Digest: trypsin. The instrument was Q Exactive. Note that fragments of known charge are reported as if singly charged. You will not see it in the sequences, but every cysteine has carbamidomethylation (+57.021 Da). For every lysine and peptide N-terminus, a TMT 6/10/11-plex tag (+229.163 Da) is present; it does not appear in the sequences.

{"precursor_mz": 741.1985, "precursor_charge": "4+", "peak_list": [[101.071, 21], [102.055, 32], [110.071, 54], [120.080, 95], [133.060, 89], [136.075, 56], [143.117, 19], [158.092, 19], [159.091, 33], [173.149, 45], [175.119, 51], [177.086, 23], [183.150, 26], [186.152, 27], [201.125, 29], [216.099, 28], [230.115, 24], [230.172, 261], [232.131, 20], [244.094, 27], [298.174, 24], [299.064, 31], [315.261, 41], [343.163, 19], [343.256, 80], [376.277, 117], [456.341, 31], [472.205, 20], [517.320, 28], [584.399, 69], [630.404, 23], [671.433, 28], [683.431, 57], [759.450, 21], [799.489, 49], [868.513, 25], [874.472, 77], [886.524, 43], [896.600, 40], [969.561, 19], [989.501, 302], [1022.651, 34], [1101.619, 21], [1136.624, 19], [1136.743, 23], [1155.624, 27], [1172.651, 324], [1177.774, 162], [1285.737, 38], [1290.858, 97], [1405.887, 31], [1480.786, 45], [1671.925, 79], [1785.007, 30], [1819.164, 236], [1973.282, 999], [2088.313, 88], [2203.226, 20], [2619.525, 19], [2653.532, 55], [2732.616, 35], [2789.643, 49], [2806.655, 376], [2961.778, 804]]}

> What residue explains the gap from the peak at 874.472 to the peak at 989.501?
Peak-to-peak difference 115.029; matches aspartate (D), residue mass 115.027.

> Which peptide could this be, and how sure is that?
LSSLEDDPLKDLPALYKK
Confidence: high, 99%
Other contenders: -

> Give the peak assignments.
376.28 = y1 | 896.60 = y3 | 1177.77 = y6 | 1290.86 = y7 | 1405.89 = y8 | 1973.28 = y11 | 2088.31 = y12 | 2619.53 = y17 | 343.26 = b1 | 517.32 = b3 | 630.40 = b4 | 759.45 = b5 | 874.47 = b6 | 989.50 = b7 | 1671.93 = b11 | 1785.01 = b12 | 315.26 = a1 | 2961.78 = p | 683.43 = int. DPLK | 102.06 = E immonium | 136.08 = Y immonium | 230.17 = intact tag

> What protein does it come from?
C-terminal processing peptidase-3, periplasmic (ctp, Q0KET9), residues 284 to 301.